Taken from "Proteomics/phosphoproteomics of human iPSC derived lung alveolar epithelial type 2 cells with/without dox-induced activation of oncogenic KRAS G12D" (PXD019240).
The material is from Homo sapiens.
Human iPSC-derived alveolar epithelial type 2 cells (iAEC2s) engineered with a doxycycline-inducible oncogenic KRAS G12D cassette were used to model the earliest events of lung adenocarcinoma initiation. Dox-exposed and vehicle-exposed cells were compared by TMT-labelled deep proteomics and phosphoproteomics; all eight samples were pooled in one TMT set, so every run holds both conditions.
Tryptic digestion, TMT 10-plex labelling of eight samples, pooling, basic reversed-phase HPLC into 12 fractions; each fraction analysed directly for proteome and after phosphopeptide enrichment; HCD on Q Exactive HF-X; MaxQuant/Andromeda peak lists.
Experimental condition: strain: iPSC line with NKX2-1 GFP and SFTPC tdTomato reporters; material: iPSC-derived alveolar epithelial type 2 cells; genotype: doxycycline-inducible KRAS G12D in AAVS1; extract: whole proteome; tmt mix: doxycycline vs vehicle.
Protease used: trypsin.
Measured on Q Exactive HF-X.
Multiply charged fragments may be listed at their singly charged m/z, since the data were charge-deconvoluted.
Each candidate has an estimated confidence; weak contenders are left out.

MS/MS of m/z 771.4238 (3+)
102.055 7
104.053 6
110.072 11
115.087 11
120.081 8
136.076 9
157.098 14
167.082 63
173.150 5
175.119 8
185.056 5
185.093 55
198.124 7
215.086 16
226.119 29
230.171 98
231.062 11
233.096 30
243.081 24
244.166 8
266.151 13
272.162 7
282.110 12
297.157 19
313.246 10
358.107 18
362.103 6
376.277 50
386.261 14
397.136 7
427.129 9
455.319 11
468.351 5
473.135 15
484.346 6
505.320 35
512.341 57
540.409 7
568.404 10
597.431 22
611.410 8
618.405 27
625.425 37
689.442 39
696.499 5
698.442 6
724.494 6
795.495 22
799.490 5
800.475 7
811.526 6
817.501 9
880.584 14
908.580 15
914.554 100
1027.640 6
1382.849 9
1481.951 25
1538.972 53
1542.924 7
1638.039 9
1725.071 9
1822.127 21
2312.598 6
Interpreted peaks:
376.28  y1+
505.32  y2+
618.41  y3+
689.44  y4+
817.50  y5+
914.55  y6+
1027.64  y7+
1481.95  y9+
1538.97  y10+
1638.04  y11+
1725.07  y12+
1822.13  y13+
799.49  y5-H2O+
800.48  y5-NH3+
243.08  b2-H2O+
358.11  b3-H2O+
473.14  b4-H2O+
102.06  a1+
233.10  a2+
157.10  internal VG
167.08  internal PS-H2O
185.09  internal PS
198.12  internal PQ-CO
226.12  internal PQ
231.06  internal DD
297.16  internal PQA
362.10  internal MDD
455.32  internal PK[+229.1629]
512.34  internal GPK[+229.1629]
568.40  internal PK[+229.1629]I
611.41  internal VGPK[+229.1629]
625.43  internal GPK[+229.1629]I
795.50  internal PSVGPK[+229.1629]
104.05  imm. M
230.17  tag ion
Top candidate: EMDDPSVGPK[+229.1629]IPQALEK[+229.1629] - 99%
Modifications: a TMT 6/10/11-plex tag on K10 and a TMT 6/10/11-plex tag on K17
Chemical formula: C96[13C]8H172N22[15N]2O32S
Precursor mass error: -0.2 ppm
Backbone bonds with an ion: 12 of 16
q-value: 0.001
Organism: Homo sapiens
Measured neutral mass: 2311.250 Da
Residues whose order the peaks leave open: E1-D4, P9-K10